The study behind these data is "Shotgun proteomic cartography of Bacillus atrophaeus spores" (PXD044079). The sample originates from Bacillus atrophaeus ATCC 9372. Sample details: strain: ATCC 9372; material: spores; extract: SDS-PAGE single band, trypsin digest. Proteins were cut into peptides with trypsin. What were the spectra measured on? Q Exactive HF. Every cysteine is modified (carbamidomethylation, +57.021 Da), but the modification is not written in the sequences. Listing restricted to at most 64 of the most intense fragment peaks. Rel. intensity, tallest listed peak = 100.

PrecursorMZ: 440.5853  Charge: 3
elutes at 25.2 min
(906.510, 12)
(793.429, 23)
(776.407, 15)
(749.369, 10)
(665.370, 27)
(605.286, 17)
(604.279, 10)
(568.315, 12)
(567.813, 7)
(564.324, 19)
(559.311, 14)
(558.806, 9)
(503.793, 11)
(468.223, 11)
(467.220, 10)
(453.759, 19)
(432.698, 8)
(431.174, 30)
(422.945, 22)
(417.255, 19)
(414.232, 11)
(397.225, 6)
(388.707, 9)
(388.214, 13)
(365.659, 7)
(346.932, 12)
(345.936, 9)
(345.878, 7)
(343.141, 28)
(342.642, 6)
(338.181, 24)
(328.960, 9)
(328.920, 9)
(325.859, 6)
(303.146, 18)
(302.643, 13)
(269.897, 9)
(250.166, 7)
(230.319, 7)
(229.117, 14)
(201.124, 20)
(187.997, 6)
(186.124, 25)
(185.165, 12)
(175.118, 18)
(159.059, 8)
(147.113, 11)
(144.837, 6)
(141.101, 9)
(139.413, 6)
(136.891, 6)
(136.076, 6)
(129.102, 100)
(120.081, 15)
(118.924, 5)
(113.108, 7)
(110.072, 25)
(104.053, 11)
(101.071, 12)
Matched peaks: 175.118: y(1) | 417.255: y(3) | 564.324: y(4) | 665.370: y(5) | 793.429: y(6) | 906.510: y(7) | 453.759: y(7)^2 | 567.813: y(9)^2 | 186.124: b(2) | 414.232: b(4) | 776.407: y(6)-17 | 388.214: y(6)-18^2 | 388.707: y(6)-17^2 | 558.806: y(9)-18^2 | 101.071: immonium Q | 120.081: immonium F
First choice: GKEVIQTFNKR - 99%
Theoretical neutral mass: 1318.7357 Da
Explained intensity: 30%
Bond coverage: 7 of 10
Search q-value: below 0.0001
Protein match: Iron(III) dicitrate transporter binding lipoprotein (BATR1942_01785, A0ABN3Z772)
Observed mass: 1318.734 Da